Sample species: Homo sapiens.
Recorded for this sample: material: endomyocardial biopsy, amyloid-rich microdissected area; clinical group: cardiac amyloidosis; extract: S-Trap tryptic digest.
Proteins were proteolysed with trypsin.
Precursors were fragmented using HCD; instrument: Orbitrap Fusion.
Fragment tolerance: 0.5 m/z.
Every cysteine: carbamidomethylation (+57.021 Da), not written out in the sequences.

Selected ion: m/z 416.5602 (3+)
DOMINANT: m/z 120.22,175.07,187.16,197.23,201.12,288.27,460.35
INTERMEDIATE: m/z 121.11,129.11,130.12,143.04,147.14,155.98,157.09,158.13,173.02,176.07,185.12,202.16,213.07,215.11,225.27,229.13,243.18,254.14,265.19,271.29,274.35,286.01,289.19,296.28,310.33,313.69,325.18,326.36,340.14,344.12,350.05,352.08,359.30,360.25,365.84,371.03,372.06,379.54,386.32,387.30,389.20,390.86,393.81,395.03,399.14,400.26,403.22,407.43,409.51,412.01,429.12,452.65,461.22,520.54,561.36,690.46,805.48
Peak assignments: 175.07 y1 +R | 288.27 y2 +L | 403.22 y3 +D | 460.35 y4 +G | 561.36 y5 +T | 215.11 b2 +IT | 158.13 y1-17 | 197.23 b2-18 | 310.33 b3-18 | 187.16 a2 | 120.22 Imm-F | 461.22 y4 13C
Suggested sequence: ITLPDFTGDLR [99%]
PTMs: none | Elemental formula: C56H90N14O18 | Theoretical neutral mass: 1246.6558 Da | Organism: Homo sapiens | Neutral mass: 1246.659 Da